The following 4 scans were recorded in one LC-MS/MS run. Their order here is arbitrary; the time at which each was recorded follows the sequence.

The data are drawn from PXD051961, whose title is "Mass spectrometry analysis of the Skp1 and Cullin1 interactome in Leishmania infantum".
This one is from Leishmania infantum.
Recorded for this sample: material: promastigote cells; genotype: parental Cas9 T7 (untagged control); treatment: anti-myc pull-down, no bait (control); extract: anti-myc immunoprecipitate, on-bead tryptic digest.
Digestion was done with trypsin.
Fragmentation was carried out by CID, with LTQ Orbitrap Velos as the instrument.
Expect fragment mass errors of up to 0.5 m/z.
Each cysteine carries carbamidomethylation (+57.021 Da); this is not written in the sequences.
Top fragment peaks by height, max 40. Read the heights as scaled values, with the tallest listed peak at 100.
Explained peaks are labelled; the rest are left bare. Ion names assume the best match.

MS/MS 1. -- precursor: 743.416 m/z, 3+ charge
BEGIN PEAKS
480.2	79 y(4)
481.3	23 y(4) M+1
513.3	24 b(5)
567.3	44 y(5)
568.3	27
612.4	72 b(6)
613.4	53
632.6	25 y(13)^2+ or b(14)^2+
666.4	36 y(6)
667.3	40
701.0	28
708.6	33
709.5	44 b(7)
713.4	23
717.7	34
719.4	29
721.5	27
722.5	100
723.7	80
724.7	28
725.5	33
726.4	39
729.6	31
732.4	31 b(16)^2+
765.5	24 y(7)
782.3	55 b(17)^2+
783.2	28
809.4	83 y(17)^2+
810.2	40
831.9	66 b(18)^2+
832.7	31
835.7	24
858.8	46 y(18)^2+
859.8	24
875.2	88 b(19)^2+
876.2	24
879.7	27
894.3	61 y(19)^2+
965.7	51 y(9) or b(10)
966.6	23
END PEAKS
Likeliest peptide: VTQLAVPANAAGAVSLVVSFEGK (firm)
RT: 42.8 min

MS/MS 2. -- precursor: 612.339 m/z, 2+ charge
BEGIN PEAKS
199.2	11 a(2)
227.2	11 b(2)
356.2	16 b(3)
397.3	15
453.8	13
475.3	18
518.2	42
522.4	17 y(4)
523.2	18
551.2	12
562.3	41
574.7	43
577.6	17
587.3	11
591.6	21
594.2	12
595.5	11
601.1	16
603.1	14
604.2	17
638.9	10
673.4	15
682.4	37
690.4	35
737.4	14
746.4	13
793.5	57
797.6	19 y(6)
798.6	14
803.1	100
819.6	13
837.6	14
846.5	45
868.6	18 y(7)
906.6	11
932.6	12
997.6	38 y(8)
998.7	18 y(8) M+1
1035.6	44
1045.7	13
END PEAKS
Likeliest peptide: LLEAFQFVEK (firm)
RT: 32.3 min

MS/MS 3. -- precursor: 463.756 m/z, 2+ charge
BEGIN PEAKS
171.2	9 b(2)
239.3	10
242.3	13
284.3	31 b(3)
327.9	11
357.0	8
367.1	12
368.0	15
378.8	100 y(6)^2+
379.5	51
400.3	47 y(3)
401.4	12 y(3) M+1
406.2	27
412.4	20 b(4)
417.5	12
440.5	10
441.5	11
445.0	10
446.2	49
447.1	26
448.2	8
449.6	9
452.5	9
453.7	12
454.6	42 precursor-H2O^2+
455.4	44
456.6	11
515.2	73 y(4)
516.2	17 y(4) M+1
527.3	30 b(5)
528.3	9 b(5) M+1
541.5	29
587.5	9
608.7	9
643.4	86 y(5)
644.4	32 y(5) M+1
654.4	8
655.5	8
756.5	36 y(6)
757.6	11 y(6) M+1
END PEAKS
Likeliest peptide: GLLQDPQR (firm)
RT: 13.1 min

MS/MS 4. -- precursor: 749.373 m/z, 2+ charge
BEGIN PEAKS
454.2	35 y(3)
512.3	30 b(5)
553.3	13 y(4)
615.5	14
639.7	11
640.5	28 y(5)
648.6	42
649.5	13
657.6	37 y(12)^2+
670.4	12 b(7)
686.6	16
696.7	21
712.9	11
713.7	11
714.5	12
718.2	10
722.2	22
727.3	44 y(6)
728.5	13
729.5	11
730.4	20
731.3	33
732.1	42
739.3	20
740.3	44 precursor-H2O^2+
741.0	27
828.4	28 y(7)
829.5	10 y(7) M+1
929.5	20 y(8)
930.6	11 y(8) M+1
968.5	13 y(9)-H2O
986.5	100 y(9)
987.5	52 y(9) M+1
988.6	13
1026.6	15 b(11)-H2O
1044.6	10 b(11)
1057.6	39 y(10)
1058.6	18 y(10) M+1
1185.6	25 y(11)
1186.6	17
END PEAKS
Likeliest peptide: LAQQAGTTSSVCFK (firm)
RT: 15.3 min